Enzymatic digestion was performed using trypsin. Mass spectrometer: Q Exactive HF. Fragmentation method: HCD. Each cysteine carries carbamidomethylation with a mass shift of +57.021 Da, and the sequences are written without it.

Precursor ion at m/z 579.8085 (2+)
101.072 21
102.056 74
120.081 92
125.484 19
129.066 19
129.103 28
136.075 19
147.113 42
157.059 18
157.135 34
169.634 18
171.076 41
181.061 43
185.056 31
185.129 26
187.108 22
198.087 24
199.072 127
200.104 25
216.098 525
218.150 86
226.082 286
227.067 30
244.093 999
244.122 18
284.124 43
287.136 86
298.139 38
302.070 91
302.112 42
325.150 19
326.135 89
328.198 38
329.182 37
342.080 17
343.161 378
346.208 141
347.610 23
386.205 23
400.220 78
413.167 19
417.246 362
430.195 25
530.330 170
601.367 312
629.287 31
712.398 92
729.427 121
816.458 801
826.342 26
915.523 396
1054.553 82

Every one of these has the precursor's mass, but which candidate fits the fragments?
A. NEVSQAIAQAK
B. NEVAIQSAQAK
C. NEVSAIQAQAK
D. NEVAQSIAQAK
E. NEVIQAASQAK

Choice A (NEVSQAIAQAK).

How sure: almost certain, 99%
Ion assignments: y1 (147.113) | y2 (218.150) | y3 (346.208) | y4 (417.246) | y5 (530.330) | y6 (601.367) | y7 (729.427) | y8 (816.458) | y9 (915.523) | b2 (244.093) | b3 (343.161) | b4 (430.195) | b6 (629.287) | y1-H2O (129.103) | y3-H2O (328.198) | y3-NH3 (329.182) | y4-NH3 (400.220) | y7-NH3 (712.398) | b2-H2O (226.082) | b2-NH3 (227.067) | b3-H2O (325.150) | b3-NH3 (326.135) | b4-NH3 (413.167) | a2 (216.098) | internal-AI-CO (157.135) | internal-AI (185.129) | internal-VS (187.108) | internal-QA (200.104) | internal-SQA (287.136) | internal-VSQA (386.205) | Imm-Q (101.072) | Imm-E (102.056)